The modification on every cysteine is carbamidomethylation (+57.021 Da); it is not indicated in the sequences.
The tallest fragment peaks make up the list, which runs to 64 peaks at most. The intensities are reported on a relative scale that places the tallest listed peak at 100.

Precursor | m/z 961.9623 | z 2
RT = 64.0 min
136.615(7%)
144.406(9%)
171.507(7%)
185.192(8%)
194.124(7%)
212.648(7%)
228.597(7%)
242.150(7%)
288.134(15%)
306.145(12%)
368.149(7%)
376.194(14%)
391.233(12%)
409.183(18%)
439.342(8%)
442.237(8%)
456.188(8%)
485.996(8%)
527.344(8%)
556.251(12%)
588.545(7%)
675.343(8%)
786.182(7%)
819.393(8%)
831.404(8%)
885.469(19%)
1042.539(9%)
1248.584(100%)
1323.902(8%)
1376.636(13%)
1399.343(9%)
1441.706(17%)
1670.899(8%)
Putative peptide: FSALQQPSSSAGSALDSGGR
P(correct): 90%
Mods: none; Mass error: -1.5 ppm; Share of listed intensity explained: 43%; Backbone bonds with an ion: 6 of 19; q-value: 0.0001; Residues the ladder does not order: F1-A3, L4-Q5, P7-A11, G12-S13, A14-D16, S17-R20
Matched peaks: 376.19 -> y(4); 819.39 -> y(9); 1376.64 -> y(15); 306.15 -> b(3); 675.34 -> b(6); 1248.58 -> b(13); 288.13 -> b(3)-H2O; 242.15 -> internal LQ

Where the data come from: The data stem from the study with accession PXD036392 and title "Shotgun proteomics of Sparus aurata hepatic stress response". Material from Sparus aurata was analysed. Proteins were cut into peptides with trypsin. Instrument | Q Exactive.